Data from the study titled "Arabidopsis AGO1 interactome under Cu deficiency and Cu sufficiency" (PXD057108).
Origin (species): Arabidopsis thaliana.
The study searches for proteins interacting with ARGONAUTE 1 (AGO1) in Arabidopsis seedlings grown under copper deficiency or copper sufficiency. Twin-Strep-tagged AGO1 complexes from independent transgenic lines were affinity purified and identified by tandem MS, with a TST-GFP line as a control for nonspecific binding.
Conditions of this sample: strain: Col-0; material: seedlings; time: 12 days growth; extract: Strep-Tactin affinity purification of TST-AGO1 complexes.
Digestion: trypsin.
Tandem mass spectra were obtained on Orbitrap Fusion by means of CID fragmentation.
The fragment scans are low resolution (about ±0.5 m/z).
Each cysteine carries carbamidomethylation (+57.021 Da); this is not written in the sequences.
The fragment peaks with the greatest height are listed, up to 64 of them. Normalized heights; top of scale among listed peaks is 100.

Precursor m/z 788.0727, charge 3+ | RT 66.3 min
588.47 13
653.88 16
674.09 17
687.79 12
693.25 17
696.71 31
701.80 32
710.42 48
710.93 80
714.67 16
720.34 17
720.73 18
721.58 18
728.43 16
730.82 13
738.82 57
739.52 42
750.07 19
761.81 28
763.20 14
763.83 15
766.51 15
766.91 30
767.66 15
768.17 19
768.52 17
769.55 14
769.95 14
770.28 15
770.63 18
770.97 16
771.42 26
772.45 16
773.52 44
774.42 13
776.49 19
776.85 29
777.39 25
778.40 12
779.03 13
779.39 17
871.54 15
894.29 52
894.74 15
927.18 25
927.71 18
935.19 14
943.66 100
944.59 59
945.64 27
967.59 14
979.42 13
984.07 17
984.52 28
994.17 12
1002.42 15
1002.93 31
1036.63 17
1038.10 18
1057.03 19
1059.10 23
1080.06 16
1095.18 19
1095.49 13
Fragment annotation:
mz,ion
773.52,y7
943.66,y9
720.73,y13++
770.28,y14++
935.19,y17++
653.88,b12++
738.82,b14++
1002.93,b19++
1038.10,b20++
710.42,b7 or b13++
774.42,y7 13C
944.59,y9 13C
Candidate peptides:
  GFSDSDTNVNRLLGLDDALALR - 99%
Chemical formula: C100H164N30O36
Calculated mass: 2361.1925 Da
Error: +1.6 ppm
Intensity explained: 29%
Backbone bonds with an ion: 9 of 21
Residues whose order the peaks leave open: G1-S5, D6-N8, N10-L12, D16-L19, L21-R22